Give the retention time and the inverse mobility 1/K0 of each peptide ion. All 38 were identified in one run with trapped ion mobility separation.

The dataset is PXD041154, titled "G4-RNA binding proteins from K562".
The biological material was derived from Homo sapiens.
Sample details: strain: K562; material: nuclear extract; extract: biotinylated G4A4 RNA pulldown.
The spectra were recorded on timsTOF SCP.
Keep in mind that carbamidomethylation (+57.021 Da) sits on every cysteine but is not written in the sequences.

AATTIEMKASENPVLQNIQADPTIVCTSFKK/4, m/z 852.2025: 31.6 min, 1/K0 1.065
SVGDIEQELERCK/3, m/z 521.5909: 25.8 min, 1/K0 0.781
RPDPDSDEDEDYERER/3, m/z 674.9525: 11.3 min, 1/K0 0.867
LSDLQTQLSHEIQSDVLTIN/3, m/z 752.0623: 41.5 min, 1/K0 0.904
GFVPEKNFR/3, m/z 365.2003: 17.0 min, 1/K0 0.736
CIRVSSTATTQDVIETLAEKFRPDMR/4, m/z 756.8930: 38.8 min, 1/K0 0.947
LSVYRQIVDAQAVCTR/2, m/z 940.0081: 24.8 min, 1/K0 1.124
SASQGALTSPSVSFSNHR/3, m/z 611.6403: 18.7 min, 1/K0 0.883
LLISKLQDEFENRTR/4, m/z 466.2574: 28.5 min, 1/K0 0.772
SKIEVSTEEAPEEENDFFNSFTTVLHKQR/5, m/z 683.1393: 34.3 min, 1/K0 0.896
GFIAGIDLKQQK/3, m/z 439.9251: 23.2 min, 1/K0 0.760
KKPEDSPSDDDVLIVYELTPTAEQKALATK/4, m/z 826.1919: 31.6 min, 1/K0 1.018
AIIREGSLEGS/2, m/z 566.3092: 17.9 min, 1/K0 0.851
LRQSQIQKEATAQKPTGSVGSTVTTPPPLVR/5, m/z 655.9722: 18.5 min, 1/K0 0.974
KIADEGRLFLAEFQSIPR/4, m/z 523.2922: 36.2 min, 1/K0 0.811
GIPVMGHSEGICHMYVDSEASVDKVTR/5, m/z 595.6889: 25.1 min, 1/K0 0.904
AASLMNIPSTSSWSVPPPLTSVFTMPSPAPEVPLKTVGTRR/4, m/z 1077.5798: 42.2 min, 1/K0 1.041
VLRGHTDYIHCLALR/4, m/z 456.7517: 19.8 min, 1/K0 0.832
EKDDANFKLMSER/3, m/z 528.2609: 17.0 min, 1/K0 0.838
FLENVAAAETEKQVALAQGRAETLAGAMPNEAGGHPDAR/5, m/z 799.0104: 33.5 min, 1/K0 1.041
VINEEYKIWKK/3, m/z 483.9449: 17.8 min, 1/K0 0.744
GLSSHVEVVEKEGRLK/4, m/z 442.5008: 15.4 min, 1/K0 0.719
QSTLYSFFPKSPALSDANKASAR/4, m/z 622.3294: 29.0 min, 1/K0 0.925
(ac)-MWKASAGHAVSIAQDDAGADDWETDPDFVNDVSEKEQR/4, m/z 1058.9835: 33.6 min, 1/K0 0.961
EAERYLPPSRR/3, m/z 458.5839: 10.5 min, 1/K0 0.738
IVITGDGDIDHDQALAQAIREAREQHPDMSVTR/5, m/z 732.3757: 29.4 min, 1/K0 0.976
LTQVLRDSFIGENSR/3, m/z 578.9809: 23.8 min, 1/K0 0.842
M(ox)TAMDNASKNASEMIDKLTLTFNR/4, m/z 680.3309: 39.0 min, 1/K0 0.880
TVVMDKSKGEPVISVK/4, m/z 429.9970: 16.6 min, 1/K0 0.772
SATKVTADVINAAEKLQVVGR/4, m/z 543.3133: 31.0 min, 1/K0 0.802
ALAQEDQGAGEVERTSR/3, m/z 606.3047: 12.9 min, 1/K0 0.874
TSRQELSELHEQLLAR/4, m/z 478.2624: 21.8 min, 1/K0 0.808
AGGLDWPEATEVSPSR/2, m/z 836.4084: 28.1 min, 1/K0 1.020
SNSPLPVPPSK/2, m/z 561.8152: 17.4 min, 1/K0 0.842
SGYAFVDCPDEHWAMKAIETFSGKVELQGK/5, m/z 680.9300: 41.7 min, 1/K0 0.906
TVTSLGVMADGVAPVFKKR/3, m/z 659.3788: 27.5 min, 1/K0 0.890
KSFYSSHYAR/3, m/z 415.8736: 10.9 min, 1/K0 0.731
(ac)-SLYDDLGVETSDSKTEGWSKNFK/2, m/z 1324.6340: 32.1 min, 1/K0 1.276